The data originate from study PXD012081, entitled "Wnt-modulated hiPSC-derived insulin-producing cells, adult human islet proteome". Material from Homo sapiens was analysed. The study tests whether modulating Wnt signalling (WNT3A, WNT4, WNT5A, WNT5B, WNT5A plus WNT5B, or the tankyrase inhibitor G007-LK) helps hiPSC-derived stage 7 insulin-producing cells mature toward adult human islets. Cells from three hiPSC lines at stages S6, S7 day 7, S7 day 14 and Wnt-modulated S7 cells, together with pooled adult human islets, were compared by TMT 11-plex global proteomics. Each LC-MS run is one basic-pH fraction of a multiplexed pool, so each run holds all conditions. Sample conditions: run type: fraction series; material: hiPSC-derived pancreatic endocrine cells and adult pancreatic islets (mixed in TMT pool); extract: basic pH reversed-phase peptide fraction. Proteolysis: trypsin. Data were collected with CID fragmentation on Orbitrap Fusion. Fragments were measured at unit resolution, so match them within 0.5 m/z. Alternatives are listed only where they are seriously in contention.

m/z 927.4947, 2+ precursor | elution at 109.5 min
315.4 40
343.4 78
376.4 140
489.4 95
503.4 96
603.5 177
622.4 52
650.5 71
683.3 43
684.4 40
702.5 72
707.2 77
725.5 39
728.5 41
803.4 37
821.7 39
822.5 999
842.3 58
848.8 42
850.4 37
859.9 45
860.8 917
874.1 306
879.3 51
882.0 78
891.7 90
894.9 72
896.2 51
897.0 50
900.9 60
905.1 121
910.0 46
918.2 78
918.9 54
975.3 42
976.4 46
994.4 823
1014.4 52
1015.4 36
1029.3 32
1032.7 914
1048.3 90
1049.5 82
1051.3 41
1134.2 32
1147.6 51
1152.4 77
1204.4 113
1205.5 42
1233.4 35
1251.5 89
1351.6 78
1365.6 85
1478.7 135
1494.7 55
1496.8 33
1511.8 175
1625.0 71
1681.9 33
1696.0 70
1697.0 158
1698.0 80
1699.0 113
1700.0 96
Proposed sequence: [+229.1629]-IC[+57.0215]FGDGDGTVNLK[+229.1629] [99%]
Calculated monoisotopic mass: 1852.9759 Da; Error: -0.6 ppm; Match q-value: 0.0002; Taxon: Homo sapiens
Annotated peaks: y_1 = 376.4, y_2 = 489.4, y_3 = 603.5, y_4 = 702.5, y_6 = 860.8, y_8 = 1032.7, y_9 = 1147.6, y_12 = 1511.8, b_1 = 343.4, b_2 = 503.4, b_3 = 650.5, b_5 = 822.5, b_7 = 994.4, b_10 = 1251.5, b_11 = 1365.6, b_12 = 1478.7, y_12-17 = 1494.7, a_1 = 315.4, a_3 = 622.4